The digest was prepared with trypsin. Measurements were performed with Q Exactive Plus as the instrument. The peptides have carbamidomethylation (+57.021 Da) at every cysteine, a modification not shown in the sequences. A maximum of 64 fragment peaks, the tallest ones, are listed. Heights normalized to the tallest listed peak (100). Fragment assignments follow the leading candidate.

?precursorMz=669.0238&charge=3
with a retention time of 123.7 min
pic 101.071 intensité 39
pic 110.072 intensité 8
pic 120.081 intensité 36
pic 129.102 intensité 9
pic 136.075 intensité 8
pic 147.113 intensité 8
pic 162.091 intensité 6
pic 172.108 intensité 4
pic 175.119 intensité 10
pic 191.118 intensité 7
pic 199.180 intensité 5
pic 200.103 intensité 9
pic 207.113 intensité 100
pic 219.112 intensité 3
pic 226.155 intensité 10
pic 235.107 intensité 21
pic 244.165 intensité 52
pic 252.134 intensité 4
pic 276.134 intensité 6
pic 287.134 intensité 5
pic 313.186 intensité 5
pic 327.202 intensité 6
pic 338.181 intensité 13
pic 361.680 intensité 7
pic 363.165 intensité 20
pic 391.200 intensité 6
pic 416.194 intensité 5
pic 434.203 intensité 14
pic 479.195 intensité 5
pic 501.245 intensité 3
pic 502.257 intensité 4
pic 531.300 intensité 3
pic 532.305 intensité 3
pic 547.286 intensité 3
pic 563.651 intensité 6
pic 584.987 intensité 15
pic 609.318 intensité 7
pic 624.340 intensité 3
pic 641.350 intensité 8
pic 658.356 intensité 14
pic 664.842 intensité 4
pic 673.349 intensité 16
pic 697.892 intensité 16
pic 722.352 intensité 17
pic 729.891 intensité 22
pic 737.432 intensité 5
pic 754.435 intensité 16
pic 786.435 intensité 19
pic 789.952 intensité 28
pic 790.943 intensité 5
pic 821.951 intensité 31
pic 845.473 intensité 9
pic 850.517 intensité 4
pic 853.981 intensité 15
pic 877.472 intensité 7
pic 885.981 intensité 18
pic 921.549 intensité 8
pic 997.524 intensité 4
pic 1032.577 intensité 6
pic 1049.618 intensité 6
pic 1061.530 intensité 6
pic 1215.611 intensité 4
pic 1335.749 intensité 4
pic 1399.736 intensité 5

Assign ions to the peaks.
Imm-Q (101.071), Imm-F (120.081), y1-H2O (129.102), y1 (147.113), internal-QA-CO (172.108), internal-QA (200.103), a2 (207.113), y2-H2O (226.155), b2 (235.107), y2 (244.165), internal-FQ (276.134), internal-QAL (313.186), y3-CH4SO (327.202), y6^2 (361.680), b3 (363.165), y3 (391.200), b4-H2O (416.194), b4 (434.203), internal-PSFM[Oxidation] (479.195), b5 (547.286), y10^2 (609.318), y11-CH4SO^2 (641.350), y6-CH4SO (658.356), y11-NH3^2 (664.842), y11^2 (673.349), y12-CH4SO^2 (697.892), y6 (722.352), y12^2 (729.891), y13-CH4SO^2 (754.435), y13^2 (786.435), y14-CH4SO^2 (789.952), y14^2 (821.951), y15-CH4SO^2 (853.981), y15-NH3^2 (877.472), y15^2 (885.981), y9 (1061.530)

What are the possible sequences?
SFQALLQRPLEPSFM[Oxidation]PK
Probability correct: 0.99
Competing matches: none

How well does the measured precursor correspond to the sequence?
Theory gives m/z 669.0240; the error is then -0.3 ppm.

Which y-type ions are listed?
y1, y2, y3, y6, y9, y10, y11, y12, y13, y14 and y15.

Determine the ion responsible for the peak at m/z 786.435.
m/z: 786.435 | Ion: y13^2 | Description: the last 13 residues (LLQRPLEPSFMPK), charge 2+